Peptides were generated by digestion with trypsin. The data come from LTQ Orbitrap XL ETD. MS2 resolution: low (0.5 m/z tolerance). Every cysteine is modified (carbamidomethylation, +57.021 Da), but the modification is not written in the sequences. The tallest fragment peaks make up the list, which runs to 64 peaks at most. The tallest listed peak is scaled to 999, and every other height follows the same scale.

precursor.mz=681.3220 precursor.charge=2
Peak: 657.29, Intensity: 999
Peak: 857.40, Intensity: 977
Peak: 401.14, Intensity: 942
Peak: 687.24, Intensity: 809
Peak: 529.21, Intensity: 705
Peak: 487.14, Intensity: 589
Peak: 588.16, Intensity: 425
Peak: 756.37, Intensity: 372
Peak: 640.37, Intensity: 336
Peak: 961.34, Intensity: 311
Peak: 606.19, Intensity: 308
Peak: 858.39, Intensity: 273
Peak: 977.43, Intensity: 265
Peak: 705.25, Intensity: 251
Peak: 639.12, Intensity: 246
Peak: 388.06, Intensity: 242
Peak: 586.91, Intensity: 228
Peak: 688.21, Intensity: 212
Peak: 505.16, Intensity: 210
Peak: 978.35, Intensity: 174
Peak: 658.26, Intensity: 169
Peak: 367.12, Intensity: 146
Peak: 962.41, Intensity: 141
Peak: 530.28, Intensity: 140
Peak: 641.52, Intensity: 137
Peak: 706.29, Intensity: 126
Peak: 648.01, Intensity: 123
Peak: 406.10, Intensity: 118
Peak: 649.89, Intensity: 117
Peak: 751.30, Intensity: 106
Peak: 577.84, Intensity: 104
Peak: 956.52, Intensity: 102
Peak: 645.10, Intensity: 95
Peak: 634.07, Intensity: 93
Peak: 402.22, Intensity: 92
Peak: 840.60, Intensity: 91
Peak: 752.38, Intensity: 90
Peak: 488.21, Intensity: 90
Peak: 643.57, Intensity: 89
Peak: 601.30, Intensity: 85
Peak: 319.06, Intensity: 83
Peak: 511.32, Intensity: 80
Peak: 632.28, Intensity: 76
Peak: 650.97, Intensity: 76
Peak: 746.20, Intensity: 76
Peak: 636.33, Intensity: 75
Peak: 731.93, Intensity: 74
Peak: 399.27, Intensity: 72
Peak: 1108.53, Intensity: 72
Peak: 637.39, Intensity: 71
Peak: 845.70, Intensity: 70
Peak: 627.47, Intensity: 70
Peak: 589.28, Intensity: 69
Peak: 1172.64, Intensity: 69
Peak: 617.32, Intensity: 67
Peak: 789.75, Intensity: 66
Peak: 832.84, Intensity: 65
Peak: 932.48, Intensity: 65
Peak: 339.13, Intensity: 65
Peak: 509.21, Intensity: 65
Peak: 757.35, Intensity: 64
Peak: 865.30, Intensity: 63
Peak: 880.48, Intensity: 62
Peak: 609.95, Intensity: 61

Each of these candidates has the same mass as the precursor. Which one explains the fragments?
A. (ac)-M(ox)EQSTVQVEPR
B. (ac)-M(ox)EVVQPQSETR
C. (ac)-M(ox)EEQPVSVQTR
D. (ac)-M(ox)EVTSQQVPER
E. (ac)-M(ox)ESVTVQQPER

Final answer: E, (ac)-M(ox)ESVTVQQPER. Series b and y, matched ions: 5 for A, 5 for B, 3 for C, 7 for D and 14 for E.

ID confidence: firm, 99%
Annotation: 319.06 b2 | 388.06 b3-H2O | 401.14 y3 | 402.22 y3 M+1 | 406.10 b3 | 487.14 b4-H2O | 488.21 b4-H2O M+1 | 505.16 b4 | 511.32 y4-H2O | 529.21 y4 | 530.28 y4 M+1 | 586.91 y10^2+ | 588.16 b5-H2O | 589.28 b5-H2O M+1 | 606.19 b5 | 657.29 y5 | 658.26 y5 M+1 | 687.24 b6-H2O | 688.21 b6-H2O M+1 | 705.25 b6 | 706.29 b6 M+1 | 756.37 y6 | 757.35 y6 M+1 | 857.40 y7 | 858.39 y7 M+1 | 956.52 y8 | 961.34 b8 | 962.41 b8 M+1 | 1172.64 y10